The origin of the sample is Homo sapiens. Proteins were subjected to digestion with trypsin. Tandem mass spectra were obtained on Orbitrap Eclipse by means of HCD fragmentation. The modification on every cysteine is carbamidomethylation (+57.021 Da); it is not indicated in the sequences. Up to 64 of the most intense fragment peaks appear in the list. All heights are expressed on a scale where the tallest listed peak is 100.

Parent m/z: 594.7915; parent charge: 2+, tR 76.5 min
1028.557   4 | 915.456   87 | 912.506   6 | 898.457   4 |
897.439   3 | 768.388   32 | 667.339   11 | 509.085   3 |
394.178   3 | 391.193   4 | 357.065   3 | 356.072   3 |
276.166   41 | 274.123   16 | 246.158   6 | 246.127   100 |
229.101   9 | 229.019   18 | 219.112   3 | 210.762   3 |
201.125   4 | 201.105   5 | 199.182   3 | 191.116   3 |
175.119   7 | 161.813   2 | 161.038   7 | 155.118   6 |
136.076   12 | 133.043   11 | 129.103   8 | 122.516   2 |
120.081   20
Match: CIFTYLDTR - 0.99
Calculated monoisotopic mass: 1187.5645 Da; Intensity explained: 77%; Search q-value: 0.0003; From protein: F-box only protein 41 (FBXO41, Q8TF61); Position in protein: 559-567; Organism: Homo sapiens; Precursor neutral mass: 1187.568 Da
Explained peaks: 120.081 = imm(F), 133.043 = a(1), 136.076 = imm(Y), 175.119 = y(1), 246.127 = a(2), 274.123 = b(2), 276.166 = y(2), 391.193 = y(3), 667.339 = y(5), 768.388 = y(6), 897.439 = y(7)-H2O, 915.456 = y(7)